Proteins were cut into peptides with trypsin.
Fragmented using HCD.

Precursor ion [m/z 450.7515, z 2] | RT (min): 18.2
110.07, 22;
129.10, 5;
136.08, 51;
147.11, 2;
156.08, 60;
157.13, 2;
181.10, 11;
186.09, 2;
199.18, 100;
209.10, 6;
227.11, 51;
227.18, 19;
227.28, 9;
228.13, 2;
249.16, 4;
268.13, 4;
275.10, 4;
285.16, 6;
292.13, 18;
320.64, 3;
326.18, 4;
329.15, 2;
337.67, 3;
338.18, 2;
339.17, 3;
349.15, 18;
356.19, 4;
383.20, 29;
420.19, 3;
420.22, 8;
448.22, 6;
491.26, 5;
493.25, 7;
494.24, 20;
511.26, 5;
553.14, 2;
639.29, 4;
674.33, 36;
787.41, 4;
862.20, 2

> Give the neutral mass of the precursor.
899.488 Da, from (m/z − 1.00728) × 2.

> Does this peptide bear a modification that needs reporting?
Negative.

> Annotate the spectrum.
y1 = 156.08, y2 = 227.11, y3 = 326.18, y4 = 383.20, y5 = 511.26, y6 = 674.33, y6^2 = 337.67, y7 = 787.41, b2 = 227.18, y2-18 = 209.10, y5-17 = 494.24, y6-17^2 = 329.15, a2 = 199.18, internal QG = 186.09, internal GVA = 228.13, internal QGV = 285.16, internal YQ = 292.13, internal YQG = 349.15, internal QGVA = 356.19, internal YQGV = 448.22, immonium H = 110.07, immonium Y = 136.08

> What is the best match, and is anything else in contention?
1. LIYQGVAH (0.99)

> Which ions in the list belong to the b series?
b2.

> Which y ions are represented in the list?
y1, y2, y3, y4, y5, y6 and y7.

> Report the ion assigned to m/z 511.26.
That's y5 at m/z 511.26, in other words the last 5 residues (QGVAH), charge 1+.